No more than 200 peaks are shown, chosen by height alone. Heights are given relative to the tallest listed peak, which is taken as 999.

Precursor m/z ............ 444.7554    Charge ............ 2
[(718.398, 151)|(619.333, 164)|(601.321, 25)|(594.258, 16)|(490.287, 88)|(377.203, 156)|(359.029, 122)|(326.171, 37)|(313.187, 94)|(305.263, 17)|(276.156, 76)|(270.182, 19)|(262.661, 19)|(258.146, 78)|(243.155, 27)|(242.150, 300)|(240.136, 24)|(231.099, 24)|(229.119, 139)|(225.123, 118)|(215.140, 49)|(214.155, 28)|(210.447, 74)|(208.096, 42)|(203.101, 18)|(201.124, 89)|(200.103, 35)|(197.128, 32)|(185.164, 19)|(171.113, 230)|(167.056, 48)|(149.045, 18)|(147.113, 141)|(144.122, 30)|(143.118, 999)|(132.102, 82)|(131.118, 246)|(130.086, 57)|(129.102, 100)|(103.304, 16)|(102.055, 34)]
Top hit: GLVEITEK
Match probability: 0.99
Calculated monoisotopic mass: 887.4964 Da
Precursor mass error: -0.2 ppm
Explained intensity: 66%
Bonds covered: 6 of 7
Taxon: Cupriavidus necator
Order not fixed by the main ion series: G1-L2
Peak labels:
143.118  a2
171.113  b2
619.333  y5
377.203  y3
718.398  y6
147.113  y1
229.119  internal VE
129.102  y1-18
201.124  internal VE-28
490.287  y4
258.146  y2-18
276.156  y2
130.086  y1-17
215.140  internal IT
102.055  E immonium
197.128  internal IT-18
144.122  a2 M+1
601.321  y5-18
231.099  internal TE
270.182  b3
203.101  internal TE-28

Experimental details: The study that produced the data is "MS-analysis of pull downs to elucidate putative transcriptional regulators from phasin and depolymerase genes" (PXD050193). Taxonomy: Cupriavidus necator H16. Recorded for this sample: strain: Re2058/pCB113 (derived from H16); material: promoter pull-down eluate from crude protein extract; medium: mineral salts medium with canola oil and urea; treatment: promoter DNA pull-down. The digesting enzyme was trypsin. The instrument was Q Exactive HF. The peak lists were processed by MaxQuant, which moves fragments of known charge to their 1+ m/z.